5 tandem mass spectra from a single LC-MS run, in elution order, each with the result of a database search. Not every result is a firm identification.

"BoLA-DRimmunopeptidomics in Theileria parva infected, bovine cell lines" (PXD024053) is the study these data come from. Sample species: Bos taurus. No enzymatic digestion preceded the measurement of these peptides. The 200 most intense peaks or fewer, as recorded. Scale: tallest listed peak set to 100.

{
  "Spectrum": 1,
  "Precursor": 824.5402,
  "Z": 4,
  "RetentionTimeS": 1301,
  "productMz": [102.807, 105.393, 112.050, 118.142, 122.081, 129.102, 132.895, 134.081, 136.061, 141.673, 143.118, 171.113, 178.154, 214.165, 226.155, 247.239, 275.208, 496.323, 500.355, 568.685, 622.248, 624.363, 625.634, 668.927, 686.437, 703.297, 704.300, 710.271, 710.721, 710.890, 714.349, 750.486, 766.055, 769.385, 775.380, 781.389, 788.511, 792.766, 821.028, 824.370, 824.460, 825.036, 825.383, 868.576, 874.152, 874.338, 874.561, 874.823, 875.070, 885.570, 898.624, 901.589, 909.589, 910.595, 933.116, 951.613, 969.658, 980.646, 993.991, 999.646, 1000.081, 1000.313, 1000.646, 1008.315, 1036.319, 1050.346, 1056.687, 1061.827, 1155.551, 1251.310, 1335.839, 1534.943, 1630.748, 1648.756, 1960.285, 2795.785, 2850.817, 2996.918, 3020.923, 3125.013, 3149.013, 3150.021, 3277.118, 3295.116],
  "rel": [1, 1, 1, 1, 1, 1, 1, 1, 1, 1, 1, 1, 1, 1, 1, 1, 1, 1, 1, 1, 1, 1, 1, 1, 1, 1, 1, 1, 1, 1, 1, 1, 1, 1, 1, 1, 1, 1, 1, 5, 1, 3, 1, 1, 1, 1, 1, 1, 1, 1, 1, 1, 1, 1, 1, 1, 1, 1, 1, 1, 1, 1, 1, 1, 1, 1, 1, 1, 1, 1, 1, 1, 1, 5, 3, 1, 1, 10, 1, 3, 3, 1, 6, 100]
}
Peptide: unknown

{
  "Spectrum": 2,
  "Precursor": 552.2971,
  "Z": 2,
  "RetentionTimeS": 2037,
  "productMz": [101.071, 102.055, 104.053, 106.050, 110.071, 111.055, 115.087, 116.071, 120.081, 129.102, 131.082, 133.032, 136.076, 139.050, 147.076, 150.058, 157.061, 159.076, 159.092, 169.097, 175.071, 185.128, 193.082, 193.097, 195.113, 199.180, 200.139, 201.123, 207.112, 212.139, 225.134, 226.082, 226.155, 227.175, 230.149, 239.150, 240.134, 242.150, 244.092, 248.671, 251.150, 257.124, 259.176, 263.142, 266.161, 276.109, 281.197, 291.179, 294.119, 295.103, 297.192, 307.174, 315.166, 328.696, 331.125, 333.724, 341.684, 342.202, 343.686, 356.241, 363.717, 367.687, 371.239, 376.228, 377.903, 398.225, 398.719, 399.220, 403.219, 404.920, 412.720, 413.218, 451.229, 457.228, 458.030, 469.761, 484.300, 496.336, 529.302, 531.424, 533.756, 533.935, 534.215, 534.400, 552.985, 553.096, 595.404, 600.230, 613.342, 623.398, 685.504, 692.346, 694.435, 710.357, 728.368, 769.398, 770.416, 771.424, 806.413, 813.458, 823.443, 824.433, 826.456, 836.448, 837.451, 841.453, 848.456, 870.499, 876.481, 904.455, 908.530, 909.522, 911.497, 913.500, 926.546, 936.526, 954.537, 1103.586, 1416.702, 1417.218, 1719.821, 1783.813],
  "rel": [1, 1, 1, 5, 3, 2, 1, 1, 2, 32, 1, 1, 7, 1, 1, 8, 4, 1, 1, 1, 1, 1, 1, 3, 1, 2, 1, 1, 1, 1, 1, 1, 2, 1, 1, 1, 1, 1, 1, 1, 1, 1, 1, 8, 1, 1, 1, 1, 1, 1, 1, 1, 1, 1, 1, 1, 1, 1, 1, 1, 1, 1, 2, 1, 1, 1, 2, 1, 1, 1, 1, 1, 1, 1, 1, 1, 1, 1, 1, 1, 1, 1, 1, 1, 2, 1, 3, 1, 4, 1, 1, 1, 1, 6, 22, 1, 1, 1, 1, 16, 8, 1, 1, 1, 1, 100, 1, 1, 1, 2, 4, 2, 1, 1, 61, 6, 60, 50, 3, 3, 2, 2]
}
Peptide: AKRQEDLIM, probability 95%
Identified fragments: 150.06 is y1; 263.14 is y2; 376.23 is y3; 904.46 is y7; 200.14 is b2; 356.24 is b3; 484.30 is b4; 613.34 is b5; 307.17 is b5^2; 728.37 is b6; 841.45 is b7; 954.54 is b8; 710.36 is b6-H2O; 823.44 is b7-H2O; 824.43 is b7-NH3; 412.72 is b7-NH3^2; 936.53 is b8-H2O; 813.46 is a7; 926.55 is a8; 1103.59 is parent; 199.18 is internal-LI-CO; 227.18 is internal-LI; 342.20 is internal-DLI; 101.07 is imm. Q; 102.06 is imm. E; 104.05 is imm. M

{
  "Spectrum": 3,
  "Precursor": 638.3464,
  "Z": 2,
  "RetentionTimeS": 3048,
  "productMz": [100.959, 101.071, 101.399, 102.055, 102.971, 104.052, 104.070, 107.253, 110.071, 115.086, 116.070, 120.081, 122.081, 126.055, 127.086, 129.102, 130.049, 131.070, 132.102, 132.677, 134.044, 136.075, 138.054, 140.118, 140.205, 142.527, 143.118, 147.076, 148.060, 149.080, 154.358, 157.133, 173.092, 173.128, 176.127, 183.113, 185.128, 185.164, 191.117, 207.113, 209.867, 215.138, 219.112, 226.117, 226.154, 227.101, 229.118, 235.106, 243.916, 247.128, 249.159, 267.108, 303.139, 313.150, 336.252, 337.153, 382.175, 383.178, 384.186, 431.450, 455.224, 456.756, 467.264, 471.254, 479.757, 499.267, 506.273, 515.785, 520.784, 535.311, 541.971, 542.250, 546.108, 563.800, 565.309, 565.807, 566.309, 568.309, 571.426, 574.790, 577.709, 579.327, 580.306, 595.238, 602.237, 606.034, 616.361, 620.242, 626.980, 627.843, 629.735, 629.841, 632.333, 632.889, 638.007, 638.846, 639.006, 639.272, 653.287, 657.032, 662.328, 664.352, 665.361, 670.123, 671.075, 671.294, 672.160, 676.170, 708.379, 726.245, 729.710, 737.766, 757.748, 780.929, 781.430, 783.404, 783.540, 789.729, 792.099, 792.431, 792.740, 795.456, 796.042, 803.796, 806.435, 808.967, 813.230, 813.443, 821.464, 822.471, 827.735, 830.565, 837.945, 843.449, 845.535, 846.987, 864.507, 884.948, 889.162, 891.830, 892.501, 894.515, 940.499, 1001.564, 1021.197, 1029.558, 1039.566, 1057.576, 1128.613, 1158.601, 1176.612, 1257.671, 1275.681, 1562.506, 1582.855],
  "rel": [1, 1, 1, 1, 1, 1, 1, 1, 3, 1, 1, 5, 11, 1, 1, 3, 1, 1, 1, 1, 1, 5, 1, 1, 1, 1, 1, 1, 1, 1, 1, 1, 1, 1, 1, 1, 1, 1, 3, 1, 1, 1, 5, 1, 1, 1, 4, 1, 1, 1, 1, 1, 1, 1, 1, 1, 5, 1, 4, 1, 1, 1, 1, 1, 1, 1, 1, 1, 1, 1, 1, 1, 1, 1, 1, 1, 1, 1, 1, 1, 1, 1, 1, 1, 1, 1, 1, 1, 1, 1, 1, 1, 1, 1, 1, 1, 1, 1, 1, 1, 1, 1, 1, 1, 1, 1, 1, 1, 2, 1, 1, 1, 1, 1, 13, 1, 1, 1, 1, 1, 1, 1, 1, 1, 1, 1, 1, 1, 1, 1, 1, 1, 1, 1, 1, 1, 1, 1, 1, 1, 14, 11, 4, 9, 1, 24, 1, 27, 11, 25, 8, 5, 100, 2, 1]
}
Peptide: FAYLGRLAHEV, probability 99%
Identified fragments: 247.13 is y2; 384.19 is y3; 455.22 is y4; 568.31 is y5; 781.43 is y7; 894.52 is y8; 1057.58 is y9; 1128.61 is y10; 219.11 is b2; 382.18 is b3; 708.38 is b6; 821.46 is b7; 892.50 is b8; 1029.56 is b9; 1158.60 is b10; 229.12 is y2-H2O; 1039.57 is y9-H2O; 520.78 is y9-NH3^2; 506.27 is b9-H2O^2; 191.12 is a2; 864.51 is a8; 1001.56 is a9; 1275.68 is parent; 157.13 is internal-LA-CO; 185.13 is internal-LA; 207.11 is internal-AY-CO; 235.11 is internal-AY; 267.11 is internal-HE; 102.06 is imm. E; 110.07 is imm. H; 120.08 is imm. F; 136.08 is imm. Y; 383.18 is b3 13C; 822.47 is b7 13C

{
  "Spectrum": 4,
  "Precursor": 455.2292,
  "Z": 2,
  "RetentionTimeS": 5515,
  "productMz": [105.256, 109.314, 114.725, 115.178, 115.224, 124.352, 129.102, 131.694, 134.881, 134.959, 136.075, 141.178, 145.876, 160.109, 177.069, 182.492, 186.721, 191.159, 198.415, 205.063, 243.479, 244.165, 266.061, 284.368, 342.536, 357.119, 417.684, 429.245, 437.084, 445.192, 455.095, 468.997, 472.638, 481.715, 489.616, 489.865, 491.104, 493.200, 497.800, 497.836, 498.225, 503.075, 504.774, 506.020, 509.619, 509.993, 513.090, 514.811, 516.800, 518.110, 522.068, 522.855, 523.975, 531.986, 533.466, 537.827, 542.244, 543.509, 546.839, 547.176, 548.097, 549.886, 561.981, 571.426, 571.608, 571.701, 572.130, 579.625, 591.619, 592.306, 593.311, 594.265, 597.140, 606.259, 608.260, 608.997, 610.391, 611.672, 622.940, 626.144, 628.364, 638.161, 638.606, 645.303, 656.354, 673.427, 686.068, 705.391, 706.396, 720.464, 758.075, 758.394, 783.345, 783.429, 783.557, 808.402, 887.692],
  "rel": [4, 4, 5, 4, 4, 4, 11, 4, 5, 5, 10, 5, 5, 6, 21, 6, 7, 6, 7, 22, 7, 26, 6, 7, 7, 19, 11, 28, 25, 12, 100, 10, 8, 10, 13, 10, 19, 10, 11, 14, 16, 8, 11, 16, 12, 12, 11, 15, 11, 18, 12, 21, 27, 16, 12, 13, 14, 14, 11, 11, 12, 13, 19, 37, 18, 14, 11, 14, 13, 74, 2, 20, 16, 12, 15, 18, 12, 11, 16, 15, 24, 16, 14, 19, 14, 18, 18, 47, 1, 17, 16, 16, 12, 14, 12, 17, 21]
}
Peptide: unidentified

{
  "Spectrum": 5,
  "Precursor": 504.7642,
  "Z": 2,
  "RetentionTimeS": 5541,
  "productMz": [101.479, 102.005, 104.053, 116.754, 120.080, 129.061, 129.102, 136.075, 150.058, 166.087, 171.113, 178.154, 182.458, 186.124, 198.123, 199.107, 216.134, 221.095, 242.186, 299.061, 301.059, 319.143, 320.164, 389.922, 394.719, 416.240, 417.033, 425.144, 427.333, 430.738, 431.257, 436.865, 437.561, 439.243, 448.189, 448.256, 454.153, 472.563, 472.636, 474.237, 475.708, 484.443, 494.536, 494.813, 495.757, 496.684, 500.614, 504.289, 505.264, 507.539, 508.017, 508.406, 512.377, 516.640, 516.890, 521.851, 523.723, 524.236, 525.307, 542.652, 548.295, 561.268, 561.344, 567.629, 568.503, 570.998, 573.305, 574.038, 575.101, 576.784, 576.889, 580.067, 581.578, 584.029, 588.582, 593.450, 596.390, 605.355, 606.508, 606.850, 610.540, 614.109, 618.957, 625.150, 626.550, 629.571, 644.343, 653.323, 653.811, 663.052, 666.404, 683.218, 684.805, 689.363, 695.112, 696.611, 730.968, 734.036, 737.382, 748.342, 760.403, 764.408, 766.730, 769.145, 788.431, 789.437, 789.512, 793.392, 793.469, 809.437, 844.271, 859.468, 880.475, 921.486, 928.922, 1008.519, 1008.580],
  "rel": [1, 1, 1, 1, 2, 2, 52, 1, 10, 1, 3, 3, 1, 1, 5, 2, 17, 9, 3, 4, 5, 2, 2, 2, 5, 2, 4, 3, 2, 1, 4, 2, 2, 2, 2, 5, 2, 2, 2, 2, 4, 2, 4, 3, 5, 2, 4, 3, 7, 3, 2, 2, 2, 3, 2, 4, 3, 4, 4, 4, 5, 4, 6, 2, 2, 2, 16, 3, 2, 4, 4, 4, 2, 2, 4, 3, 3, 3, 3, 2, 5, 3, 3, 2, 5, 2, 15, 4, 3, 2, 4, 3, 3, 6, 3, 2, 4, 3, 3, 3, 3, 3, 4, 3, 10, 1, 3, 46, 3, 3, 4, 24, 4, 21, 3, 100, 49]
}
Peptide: SKCEIKVAM, probability 98%
Identified fragments: 150.06 is y1; 221.10 is y2; 320.16 is y3; 448.26 is y4; 561.34 is y5; 793.39 is y7; 921.49 is y8; 216.13 is b2; 319.14 is b3; 448.19 is b4; 561.27 is b5; 689.36 is b6; 788.43 is b7; 394.72 is b7^2; 859.47 is b8; 198.12 is b2-H2O; 199.11 is b2-NH3; 495.76 is parent-H2O^2; 1008.52 is parent; 474.24 is internal-KCEI; 104.05 is imm. M; 789.44 is b7 13C